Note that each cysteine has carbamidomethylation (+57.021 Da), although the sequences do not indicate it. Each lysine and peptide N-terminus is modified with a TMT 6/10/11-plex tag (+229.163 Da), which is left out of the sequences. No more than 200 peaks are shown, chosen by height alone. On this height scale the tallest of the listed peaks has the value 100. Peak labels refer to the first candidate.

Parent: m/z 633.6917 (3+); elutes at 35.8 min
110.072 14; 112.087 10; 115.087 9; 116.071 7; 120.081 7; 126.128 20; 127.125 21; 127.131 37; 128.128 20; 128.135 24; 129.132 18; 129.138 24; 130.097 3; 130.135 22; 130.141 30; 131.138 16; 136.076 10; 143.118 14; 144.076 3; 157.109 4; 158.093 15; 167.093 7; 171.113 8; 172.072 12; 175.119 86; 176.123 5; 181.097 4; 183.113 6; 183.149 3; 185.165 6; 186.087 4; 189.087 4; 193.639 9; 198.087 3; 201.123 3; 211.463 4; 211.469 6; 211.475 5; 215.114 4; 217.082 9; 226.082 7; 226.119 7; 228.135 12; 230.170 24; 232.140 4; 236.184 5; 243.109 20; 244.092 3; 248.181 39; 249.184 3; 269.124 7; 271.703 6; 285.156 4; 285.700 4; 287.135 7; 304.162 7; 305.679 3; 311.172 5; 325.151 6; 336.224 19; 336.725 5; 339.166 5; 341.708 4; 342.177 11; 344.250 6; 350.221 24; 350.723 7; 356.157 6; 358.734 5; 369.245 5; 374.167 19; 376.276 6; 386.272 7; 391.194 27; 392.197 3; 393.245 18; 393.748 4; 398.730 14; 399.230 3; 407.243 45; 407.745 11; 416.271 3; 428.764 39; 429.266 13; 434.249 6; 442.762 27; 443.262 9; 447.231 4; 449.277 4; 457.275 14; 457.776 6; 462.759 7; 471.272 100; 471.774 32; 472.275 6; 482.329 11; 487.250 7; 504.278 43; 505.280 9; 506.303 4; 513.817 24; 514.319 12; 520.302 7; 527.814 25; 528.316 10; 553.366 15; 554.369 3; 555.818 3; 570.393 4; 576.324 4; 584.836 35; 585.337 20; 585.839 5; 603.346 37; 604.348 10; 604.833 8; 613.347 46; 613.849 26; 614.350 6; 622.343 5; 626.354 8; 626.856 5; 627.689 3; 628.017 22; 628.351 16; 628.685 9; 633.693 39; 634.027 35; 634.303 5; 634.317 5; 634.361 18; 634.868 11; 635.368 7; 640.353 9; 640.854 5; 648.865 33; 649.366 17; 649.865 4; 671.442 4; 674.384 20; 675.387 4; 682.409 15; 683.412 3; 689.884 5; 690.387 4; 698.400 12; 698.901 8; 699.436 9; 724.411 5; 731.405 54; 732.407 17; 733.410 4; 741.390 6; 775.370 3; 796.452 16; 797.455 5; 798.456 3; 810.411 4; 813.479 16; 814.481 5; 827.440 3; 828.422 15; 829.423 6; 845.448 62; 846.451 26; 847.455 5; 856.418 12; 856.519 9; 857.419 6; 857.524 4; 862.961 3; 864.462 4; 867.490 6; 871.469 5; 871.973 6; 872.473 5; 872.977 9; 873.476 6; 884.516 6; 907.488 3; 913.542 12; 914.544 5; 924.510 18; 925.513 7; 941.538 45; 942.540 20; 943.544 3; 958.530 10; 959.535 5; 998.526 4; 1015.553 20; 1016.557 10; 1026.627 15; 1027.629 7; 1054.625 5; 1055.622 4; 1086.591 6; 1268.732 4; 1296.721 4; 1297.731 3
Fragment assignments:
- imm. R-NH3, 112.09
- reporter, 126.13
- reporter, 127.13
- reporter, 127.13
- reporter, 128.13
- reporter, 128.14
- reporter, 129.13
- reporter, 129.14
- reporter, 130.14
- reporter, 130.14
- reporter, 131.14
- GL-CO internal, 143.12
- NG-CO internal, 144.08
- y1-H2O, 157.11
- y1-NH3, 158.09
- GL internal, 171.11
- NG internal, 172.07
- y1, 175.12
- y1+i, 176.12
- IS-H2O internal, 183.11
- NA internal, 186.09
- SE-CO internal, 189.09
- b1^2, 193.64
- IS internal, 201.12
- SE internal, 217.08
- EN-H2O internal, 226.08
- LN internal, 228.14
- intact tag, 230.17
- NAG internal, 243.11
- EN internal, 244.09
- GLN internal, 285.16
- b3^2, 285.70
- y2-NH3, 287.14
- y2, 304.16
- b4-NH3^2, 341.71
- GLNG internal, 342.18
- b4^2, 350.22
- b4^2+i, 350.72
- y3-NH3, 374.17
- b1, 386.27
- y3, 391.19
- y3+i, 392.20
- b5-NH3^2, 398.73
- b5-NH3^2+i, 399.23
- b5^2, 407.24
- b5^2+i, 407.75
- b6-NH3^2, 434.25
- b6^2, 442.76
- b6^2+i, 443.26
- b7-NH3^2, 462.76
- b7^2, 471.27
- b7^2+i, 471.77
- b7^2+2i, 472.28
- b2-NH3, 482.33
- y4-NH3, 487.25
- y4, 504.28
- y4+i, 505.28
- b8^2, 527.81
- b8^2+i, 528.32
- b3-NH3, 553.37
- b3-NH3+i, 554.37
- b3, 570.39
- b9-NH3^2, 576.32
- b9^2, 584.84
- b9^2+i, 585.34
- b9^2+2i, 585.84
- y5, 603.35
- y5+i, 604.35
- b10-NH3^2, 604.83
- b10^2, 613.35
- b10^2+i, 613.85
- b10^2+2i, 614.35
- precursor-H2O^3, 627.69
- precursor-NH3^3, 628.02
- precursor-NH3^3+i, 628.35
- precursor-NH3^3+2i, 628.69
- precursor^3, 633.69
- precursor^3+i, 634.03
- precursor^3+2i, 634.36
- b11-NH3^2, 640.35
- b11-NH3^2+i, 640.85
- b11^2, 648.87
- b11^2+i, 649.37
- b11^2+2i, 649.87
- a4, 671.44
- y6, 674.38
- y6+i, 675.39
- b4-NH3, 682.41
- b4-NH3+i, 683.41
- b12-NH3^2, 689.88
- b12-NH3^2+i, 690.39
- b12^2, 698.40
- b12^2+i, 698.90
- b4, 699.44
- y7, 731.41
- y7+i, 732.41
- y7+2i, 733.41
- b5-NH3, 796.45
- b5-NH3+i, 797.46
- b5-NH3+2i, 798.46
- b5, 813.48
- b5+i, 814.48
- y8-H2O, 827.44
- y8-NH3, 828.42
- y8-NH3+i, 829.42
- y8, 845.45
- y8+i, 846.45
- y8+2i, 847.46
- a6, 856.52
- a6+i, 857.52
- b6-NH3, 867.49
- b6, 884.52
- a7, 913.54
- a7+i, 914.54
- b7-NH3, 924.51
- b7-NH3+i, 925.51
- b7, 941.54
- b7+i, 942.54
- b7+2i, 943.54
- y9, 958.53
- y9+i, 959.54
- y10-NH3, 998.53
- y10, 1015.55
- y10+i, 1016.56
- a8, 1026.63
- a8+i, 1027.63
- b8, 1054.63
- b8+i, 1055.62
- y11, 1086.59
- a11, 1268.73
- b11, 1296.72
- b11+i, 1297.73
ID: RIAENAGLNGAVISER
Reliability: 99%
Alternatives: none found
Formula: C77[13C]4H140N25[15N]O26
Calculated monoisotopic mass: 1898.0537 Da
Precursor mass error: -0.2 ppm
Share of listed intensity explained: 79%
Bond coverage: 14 of 15
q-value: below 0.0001
Measured neutral mass: 1898.053 Da
Stretches of unproven order: I2-A3

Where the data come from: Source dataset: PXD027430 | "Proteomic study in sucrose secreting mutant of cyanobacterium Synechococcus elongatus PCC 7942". Biological source: Synechococcus elongatus PCC 7942 = FACHB-805. Recorded for this sample: strain: PCC 7942. Proteins were subjected to digestion with trypsin. The data come from Q Exactive HF.